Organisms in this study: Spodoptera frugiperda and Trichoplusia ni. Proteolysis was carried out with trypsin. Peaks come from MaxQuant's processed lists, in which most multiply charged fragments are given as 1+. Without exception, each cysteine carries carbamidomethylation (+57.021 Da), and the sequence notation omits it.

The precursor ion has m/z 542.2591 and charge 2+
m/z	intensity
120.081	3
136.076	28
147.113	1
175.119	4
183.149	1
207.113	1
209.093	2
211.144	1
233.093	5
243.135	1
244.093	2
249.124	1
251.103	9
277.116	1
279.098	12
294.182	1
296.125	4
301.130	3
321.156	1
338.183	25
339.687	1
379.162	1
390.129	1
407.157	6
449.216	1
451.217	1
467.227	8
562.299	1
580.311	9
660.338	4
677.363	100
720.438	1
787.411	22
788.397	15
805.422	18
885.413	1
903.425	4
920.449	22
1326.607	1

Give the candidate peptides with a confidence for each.
YDQPLEYR
Reliability: secure, 99%
Other contenders: none close

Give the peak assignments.
136.076 [immonium Y], 175.119 [y1], 183.149 [internal PL-CO], 211.144 [internal PL], 243.135 [internal LE], 244.093 [internal DQ], 251.103 [a2], 279.098 [b2], 321.156 [y2-NH3], 338.183 [y2], 379.162 [a3], 390.129 [b3-NH3], 407.157 [b3], 449.216 [y3-H2O], 467.227 [y3], 562.299 [y4-H2O], 580.311 [y4], 660.338 [y5-NH3], 677.363 [y5], 787.411 [y6-H2O], 788.397 [y6-NH3], 805.422 [y6], 903.425 [y7-NH3], 920.449 [y7]

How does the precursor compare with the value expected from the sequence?
The m/z calculates to 542.2589, so the error is +0.3 ppm.

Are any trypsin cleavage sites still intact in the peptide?
None were missed.